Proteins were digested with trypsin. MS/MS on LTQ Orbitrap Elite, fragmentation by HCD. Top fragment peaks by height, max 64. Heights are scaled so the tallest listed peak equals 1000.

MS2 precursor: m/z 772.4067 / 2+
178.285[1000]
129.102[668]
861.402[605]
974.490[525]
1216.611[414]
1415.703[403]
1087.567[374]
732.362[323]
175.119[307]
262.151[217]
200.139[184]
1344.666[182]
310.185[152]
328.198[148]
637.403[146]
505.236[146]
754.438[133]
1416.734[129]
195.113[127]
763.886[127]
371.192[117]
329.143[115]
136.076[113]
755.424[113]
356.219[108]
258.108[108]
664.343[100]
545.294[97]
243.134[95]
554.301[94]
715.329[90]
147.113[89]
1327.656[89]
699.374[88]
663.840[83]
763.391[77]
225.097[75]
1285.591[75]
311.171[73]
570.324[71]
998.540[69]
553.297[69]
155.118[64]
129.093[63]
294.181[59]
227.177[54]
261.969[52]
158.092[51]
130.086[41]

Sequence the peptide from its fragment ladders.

From precursor m/z 772.4067 and charge 2+, the neutral mass comes to 1542.799 Da.

y series, read from the C-terminus, beginning at water plus a proton (19.018):
y1 175.119: +156.101 = R
y2 262.151: +87.032 = S
y4 505.236: +243.085 = a gap (could be D + Q, or E + N, or G + W, in either order)
y6 732.362: +227.126 = a gap (could be A + R, or L/I + N, or Q + V, in either order)
y7 861.402: +129.040 = E
y8 974.490: +113.088 = L/I
y9 1087.567: +113.077 = L/I
y10 1216.611: +129.044 = E
y11 1344.666: +128.055 = Q
y12 1415.703: +71.037 = A
Whole peptide (MH+) minus the last y ion: 128.10 = K

b series, reading in from the N-terminus, initial value a proton (1.007):
b2 200.139: +199.132 = a gap (could be A + K, in either order)
b3 328.198: +128.059 = Q
b5 570.324: +242.126 = a gap (could be E + L/I, or K + N, in either order)

What the steps support is KAQELLE{227.126}{243.085}SR; they leave the rest open. L stands for leucine or isoleucine, which have the same mass.

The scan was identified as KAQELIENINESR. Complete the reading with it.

227.126 = NI (calculated 227.127)
243.085 = NE (calculated 243.086)
Peptide mass: 1542.800 Da (calculated).

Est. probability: 99%
Peak assignments:
y1 +R	175.119
y2 +S	262.151
y4 +NE	505.236
y6 +NI	732.362
y7 +E	861.402
y8 +I	974.490
y9 +L	1087.567
y10 +E	1216.611
y11 +Q	1344.666
y12 +A	1415.703
b2 +KA	200.139
b3 +Q	328.198
b5 +EL	570.324
y1-17	158.092
y6-17	715.329
y11-17	1327.656
y11-18^2	663.840
b3-18	310.185
b3-17	311.171
b5-17	553.297
precursor-18^2	763.391
precursor-17^2	763.886
LI internal	227.177
EL internal	243.134
QE internal	258.108
AQE internal	329.143
ELI internal	356.219
QEL internal	371.192
y11-18^2 M+1	664.343